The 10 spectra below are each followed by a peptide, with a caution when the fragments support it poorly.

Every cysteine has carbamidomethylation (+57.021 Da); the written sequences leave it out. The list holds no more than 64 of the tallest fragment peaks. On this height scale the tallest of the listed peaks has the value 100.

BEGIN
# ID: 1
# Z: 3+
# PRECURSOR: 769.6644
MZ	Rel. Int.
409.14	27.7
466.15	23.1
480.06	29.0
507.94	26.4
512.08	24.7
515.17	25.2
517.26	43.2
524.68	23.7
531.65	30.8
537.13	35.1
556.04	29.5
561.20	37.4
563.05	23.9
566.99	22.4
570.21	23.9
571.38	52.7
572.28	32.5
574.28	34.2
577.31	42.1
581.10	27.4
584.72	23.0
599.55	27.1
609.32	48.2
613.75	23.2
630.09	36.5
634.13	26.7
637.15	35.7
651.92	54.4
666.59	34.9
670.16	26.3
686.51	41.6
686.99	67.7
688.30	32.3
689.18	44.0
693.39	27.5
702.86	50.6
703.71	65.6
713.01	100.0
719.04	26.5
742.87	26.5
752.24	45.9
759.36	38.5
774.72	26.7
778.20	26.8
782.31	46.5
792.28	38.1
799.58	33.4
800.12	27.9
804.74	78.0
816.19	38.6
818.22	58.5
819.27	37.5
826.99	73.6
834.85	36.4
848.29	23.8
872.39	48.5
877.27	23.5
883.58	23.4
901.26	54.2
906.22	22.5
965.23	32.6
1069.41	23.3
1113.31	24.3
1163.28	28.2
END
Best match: DCWVDTEGFTGEFAQFNQR (confidence 25%)
Fragment matches: 556.04 (b9++), 561.20 (b4), 599.55 (y10++), 816.19 (y14++), 872.39 (b15++), 906.22 (b7)

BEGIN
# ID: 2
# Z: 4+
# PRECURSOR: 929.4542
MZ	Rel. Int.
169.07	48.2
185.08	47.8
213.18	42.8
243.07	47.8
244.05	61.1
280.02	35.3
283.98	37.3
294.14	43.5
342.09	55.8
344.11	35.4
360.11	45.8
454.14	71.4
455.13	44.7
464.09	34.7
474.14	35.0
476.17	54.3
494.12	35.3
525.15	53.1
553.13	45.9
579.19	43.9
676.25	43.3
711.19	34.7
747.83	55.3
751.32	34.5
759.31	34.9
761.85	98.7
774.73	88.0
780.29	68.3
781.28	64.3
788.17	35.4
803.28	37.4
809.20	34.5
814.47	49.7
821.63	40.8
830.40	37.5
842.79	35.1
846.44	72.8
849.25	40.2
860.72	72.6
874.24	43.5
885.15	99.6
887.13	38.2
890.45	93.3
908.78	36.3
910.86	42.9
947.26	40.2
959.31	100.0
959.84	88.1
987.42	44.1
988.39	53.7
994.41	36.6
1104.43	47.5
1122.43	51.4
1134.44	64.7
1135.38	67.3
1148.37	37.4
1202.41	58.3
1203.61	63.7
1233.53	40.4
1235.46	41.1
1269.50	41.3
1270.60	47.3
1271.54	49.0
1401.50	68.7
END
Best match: no reliable match

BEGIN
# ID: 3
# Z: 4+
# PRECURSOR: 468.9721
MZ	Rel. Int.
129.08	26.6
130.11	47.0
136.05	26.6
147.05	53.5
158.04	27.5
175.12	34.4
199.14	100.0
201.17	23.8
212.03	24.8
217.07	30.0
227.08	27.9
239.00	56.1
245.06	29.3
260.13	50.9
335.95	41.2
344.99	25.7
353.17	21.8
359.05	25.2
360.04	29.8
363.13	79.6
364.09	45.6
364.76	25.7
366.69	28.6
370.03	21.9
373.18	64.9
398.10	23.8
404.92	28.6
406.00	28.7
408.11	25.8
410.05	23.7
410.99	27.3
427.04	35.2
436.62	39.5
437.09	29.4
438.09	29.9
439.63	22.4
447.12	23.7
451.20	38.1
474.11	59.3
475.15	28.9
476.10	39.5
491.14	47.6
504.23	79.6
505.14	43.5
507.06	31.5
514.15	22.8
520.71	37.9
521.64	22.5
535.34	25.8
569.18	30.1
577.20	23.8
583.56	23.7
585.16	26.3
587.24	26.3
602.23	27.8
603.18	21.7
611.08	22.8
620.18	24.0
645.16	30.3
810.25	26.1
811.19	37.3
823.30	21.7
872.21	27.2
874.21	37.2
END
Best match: unknown

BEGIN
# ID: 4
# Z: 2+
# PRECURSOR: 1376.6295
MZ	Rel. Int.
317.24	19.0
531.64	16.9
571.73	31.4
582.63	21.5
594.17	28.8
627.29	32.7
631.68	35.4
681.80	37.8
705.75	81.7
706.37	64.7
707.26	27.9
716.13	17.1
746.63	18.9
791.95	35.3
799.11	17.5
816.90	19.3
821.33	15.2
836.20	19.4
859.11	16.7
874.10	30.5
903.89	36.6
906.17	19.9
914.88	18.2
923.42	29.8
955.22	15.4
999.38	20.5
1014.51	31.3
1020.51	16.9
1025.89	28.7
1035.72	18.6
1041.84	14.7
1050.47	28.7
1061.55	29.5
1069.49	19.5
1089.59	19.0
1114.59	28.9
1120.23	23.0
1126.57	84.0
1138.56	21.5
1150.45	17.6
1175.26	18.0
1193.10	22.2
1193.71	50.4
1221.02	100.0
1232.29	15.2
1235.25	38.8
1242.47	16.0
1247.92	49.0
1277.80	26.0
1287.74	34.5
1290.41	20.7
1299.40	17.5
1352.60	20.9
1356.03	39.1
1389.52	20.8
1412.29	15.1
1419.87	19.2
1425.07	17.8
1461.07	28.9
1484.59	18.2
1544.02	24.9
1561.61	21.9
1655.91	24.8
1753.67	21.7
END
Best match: no confident match

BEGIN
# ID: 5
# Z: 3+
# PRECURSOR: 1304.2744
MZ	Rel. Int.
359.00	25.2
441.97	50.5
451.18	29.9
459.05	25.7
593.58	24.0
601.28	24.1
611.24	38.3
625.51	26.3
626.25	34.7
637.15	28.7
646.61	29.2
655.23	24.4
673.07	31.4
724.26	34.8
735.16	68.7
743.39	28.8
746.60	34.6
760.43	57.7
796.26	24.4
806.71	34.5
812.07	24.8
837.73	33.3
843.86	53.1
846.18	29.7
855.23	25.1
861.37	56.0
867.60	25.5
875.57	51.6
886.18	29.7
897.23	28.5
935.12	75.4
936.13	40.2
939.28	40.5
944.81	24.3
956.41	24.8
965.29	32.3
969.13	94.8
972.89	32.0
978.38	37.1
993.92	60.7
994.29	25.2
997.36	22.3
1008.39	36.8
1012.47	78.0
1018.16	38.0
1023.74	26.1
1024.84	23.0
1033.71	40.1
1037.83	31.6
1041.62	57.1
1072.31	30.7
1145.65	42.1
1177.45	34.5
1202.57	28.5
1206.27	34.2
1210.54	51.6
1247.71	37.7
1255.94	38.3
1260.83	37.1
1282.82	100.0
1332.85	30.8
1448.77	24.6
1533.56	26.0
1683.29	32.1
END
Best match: none found

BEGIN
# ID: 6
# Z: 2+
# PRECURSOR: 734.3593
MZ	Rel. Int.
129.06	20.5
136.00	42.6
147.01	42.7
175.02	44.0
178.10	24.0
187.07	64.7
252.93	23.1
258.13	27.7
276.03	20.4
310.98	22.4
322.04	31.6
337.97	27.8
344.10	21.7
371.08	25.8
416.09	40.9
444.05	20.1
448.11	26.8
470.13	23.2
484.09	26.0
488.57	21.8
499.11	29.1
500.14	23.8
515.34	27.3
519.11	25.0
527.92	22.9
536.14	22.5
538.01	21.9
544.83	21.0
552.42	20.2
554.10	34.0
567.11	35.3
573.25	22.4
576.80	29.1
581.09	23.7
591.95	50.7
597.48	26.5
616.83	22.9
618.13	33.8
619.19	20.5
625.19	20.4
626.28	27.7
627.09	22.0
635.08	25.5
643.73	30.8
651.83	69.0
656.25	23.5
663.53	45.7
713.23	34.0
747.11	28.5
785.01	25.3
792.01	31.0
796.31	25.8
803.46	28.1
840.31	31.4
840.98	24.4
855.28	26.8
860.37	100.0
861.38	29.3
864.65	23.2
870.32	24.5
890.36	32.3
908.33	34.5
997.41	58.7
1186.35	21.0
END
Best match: EGARVM(ox)SLTDGTSK (confidence 30%)
Fragment matches: 129.06 (y1-H2O), 147.01 (y1), 187.07 (b2), 258.13 (b3), 527.92 (y10++), 747.11 (b7), 860.37 (b8), 861.38 (b8 isotope)

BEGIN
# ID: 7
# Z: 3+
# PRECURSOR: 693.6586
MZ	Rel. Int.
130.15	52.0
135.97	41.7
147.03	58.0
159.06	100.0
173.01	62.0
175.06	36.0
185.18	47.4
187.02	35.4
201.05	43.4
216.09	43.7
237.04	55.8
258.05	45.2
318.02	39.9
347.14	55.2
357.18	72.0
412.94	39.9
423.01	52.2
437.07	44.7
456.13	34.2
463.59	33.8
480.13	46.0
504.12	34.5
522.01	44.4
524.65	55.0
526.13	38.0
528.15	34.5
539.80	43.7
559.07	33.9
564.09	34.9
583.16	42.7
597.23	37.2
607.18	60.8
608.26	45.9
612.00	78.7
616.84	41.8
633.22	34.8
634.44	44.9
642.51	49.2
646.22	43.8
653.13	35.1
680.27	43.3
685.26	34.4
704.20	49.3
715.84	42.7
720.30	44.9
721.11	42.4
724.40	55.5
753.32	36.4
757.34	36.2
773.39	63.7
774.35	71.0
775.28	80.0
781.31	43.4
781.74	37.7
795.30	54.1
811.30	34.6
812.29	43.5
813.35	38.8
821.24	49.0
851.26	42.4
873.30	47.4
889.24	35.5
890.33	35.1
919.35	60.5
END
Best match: QEEKPVTELDNYQNESR (confidence 30%)
Fragment matches: 135.97 (imm Y), 175.06 (y1), 633.22 (y5), 634.44 (y10++), 642.51 (b11++), 812.29 (b7)

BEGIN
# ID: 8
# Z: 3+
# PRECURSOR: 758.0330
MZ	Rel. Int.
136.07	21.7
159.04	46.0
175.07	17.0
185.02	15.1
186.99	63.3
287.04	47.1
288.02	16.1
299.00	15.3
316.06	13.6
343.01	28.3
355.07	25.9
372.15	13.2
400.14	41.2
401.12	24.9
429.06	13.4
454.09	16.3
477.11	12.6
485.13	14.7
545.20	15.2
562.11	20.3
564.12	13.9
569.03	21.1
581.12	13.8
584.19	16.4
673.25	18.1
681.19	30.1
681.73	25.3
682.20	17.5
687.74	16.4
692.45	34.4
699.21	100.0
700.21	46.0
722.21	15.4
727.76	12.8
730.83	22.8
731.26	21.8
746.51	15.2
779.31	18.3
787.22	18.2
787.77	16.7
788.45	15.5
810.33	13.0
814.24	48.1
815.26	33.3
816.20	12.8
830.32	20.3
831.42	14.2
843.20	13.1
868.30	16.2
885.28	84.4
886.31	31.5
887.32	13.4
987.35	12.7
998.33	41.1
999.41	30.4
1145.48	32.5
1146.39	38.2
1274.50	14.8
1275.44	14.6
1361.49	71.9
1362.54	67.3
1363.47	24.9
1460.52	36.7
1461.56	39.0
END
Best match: unassigned

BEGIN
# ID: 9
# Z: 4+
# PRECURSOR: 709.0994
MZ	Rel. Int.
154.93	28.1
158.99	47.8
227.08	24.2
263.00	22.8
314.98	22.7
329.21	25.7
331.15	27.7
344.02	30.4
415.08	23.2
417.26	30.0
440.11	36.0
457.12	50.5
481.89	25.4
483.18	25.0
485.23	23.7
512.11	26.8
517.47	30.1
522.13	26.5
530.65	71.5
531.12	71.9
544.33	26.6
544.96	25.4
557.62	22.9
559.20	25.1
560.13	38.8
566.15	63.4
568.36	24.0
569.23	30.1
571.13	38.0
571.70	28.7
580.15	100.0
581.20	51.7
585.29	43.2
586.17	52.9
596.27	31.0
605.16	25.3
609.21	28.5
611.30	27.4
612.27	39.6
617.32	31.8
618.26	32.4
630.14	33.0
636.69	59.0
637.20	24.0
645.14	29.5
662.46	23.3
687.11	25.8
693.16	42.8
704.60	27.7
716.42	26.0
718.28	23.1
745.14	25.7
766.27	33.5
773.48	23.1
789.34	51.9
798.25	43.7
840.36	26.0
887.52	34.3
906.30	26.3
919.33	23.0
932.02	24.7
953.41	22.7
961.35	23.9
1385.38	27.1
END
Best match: no peptide assigned

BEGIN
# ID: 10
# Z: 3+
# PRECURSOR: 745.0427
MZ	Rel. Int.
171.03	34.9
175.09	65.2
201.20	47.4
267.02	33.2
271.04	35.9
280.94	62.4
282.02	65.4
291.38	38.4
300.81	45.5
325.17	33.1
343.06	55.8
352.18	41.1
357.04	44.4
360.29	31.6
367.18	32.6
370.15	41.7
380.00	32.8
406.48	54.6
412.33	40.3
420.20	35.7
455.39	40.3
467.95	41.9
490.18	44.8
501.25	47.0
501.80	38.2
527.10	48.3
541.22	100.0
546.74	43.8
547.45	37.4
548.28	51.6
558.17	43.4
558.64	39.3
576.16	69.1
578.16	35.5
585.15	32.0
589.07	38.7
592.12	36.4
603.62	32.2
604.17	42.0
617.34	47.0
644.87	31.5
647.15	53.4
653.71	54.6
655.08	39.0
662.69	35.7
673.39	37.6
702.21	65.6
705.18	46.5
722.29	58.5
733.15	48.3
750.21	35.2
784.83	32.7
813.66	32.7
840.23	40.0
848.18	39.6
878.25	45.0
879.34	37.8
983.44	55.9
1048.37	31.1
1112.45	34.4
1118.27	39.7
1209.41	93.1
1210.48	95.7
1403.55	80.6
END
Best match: unidentified

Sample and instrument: Sample from Trichodesmium erythraeum IMS101. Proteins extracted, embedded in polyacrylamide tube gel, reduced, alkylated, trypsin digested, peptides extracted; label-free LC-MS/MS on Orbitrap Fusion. Sample details: strain: IMS101. The proteins were cleaved with trypsin. Instrument used: Orbitrap Fusion. Expect fragment mass errors of up to 0.5 m/z.